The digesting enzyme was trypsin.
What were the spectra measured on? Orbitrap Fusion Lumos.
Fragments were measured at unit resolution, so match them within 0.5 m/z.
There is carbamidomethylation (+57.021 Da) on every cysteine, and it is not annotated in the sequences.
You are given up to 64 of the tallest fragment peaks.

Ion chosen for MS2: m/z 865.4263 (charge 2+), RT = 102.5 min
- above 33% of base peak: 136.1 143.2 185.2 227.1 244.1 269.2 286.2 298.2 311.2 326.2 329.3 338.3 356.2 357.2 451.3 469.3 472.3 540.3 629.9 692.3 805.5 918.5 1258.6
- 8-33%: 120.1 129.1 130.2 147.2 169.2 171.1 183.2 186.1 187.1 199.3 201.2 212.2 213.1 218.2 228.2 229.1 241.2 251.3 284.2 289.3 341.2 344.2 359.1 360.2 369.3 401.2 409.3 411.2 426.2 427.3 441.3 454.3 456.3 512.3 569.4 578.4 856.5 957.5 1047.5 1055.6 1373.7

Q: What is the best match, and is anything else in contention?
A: ADGIDPNELLNSMAAAK
Confidence: confident, 99%
Other possibilities: none

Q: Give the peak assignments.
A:
y1-H2O	129.1
y1	147.2
b2-H2O	169.2
b2	187.1
y2-NH3	201.2
y2	218.2
b3	244.1
y3	289.3
b4	357.2
y4	360.2
b5-H2O	454.3
b5	472.3
b6	569.4
y6	578.4
y12²⁺	629.9
y7	692.3
y8	805.5
p-H2O²⁺	856.5
y9	918.5
y10	1047.5
y12	1258.6
y13	1373.7